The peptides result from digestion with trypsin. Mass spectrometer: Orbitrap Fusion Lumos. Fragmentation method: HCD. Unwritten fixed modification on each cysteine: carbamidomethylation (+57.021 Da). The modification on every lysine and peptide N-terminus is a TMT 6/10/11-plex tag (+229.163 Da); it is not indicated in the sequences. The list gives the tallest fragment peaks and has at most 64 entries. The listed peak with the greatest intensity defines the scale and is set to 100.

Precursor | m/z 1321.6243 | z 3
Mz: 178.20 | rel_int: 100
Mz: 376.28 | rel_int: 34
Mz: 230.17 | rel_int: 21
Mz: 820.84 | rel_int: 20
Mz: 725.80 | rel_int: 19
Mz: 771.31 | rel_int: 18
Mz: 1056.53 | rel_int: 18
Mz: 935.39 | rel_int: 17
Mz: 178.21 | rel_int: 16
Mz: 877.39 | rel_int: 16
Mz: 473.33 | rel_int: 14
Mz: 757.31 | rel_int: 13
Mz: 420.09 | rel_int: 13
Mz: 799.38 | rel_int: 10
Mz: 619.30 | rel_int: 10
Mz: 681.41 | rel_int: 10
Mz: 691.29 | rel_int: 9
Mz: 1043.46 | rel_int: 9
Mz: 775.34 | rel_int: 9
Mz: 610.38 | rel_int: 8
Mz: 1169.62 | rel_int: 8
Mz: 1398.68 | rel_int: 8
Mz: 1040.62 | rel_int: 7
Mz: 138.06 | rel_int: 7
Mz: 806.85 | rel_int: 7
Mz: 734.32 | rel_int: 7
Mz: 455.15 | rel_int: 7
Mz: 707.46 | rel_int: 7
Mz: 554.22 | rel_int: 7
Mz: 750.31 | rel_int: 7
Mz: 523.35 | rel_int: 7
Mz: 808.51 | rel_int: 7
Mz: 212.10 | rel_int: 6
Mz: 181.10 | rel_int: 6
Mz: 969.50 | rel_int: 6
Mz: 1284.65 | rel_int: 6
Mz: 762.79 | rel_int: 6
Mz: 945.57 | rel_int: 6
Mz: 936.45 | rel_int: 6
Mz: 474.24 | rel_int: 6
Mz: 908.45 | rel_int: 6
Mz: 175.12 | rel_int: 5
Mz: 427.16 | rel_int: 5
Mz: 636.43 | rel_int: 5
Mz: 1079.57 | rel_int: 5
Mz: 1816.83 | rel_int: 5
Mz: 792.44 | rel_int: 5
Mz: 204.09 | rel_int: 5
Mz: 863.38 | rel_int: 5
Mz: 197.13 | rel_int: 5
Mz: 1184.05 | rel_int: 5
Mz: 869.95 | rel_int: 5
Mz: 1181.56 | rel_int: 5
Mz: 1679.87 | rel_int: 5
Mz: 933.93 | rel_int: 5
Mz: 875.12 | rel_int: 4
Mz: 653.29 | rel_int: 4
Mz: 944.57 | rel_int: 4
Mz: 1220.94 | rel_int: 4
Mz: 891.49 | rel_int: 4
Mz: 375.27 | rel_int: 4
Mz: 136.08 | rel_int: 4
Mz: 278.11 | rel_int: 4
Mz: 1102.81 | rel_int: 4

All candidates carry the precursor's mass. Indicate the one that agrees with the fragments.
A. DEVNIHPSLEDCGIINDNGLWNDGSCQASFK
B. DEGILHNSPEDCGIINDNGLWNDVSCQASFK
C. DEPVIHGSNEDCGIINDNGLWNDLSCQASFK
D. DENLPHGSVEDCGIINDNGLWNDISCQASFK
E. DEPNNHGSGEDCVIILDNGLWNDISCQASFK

Result: E, DEPNNHGSGEDCVIILDNGLWNDISCQASFK.

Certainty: very strong, 99%
Assigned peaks:
ion	m/z
whole tag	230.17
y1	376.28
b2	474.24
y2	523.35
y3	610.38
y4	681.41
b11++	691.29
b12-NH3++	762.79
b12++	771.31
y5-NH3	792.44
b5	799.38
b13++	820.84
b14++	877.39
a6	908.45
b15++	933.93
b6	936.45
y6	969.50
y7	1056.53
y8	1169.62
b20-NH3++	1181.56
y9	1284.65
y10	1398.68